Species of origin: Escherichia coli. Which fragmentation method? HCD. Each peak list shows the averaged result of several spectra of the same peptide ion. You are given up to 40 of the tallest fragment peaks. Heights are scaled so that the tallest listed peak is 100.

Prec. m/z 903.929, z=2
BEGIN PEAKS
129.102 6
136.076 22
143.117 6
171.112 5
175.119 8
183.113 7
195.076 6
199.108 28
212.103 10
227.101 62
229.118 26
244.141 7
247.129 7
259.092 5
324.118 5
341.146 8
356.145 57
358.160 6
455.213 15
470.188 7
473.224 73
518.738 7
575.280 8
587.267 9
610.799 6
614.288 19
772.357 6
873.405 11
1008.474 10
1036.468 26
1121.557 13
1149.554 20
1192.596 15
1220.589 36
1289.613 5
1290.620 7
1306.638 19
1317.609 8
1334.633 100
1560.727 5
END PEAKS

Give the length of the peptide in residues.
17 residues.

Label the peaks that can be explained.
{"1334.633": "b13+", "473.224": "y4+", "227.101": "int PE", "356.145": "int PEE", "1220.589": "b12+", "199.108": "int PT", "1036.468": "b10+", "229.118": "y2-H2O+", "136.076": "imm(Y)", "1149.554": "b11+", "1306.638": "a13+", "614.288": "b6+", "455.213": "y4-H2O+", "1192.596": "a12+", "1121.557": "a11+", "873.405": "b9+", "1008.474": "a10+", "212.103": "int NP", "587.267": "y5+", "575.280": "b11++", "341.146": "int NPE", "1317.609": "b13-NH3+", "470.188": "int NPEE", "244.141": "b2+", "247.129": "y2+", "518.738": "b10++", "772.357": "b15-NH3++", "610.799": "b12++", "358.160": "y3-H2O+", "1560.727": "b15+", "259.092": "int EE", "171.112": "int PT-CO"}

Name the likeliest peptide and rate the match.
SRPTGDTTGYLANPEEV
How sure: secure, 99%

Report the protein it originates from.
Probable anaerobic dimethyl sulfoxide reductase chain YnfG (ynfG, P0AAJ1), residues 189 to 205.

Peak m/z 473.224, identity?
Identity of m/z 473.224: y4+ - the last 4 residues (PEEV), charge 1+.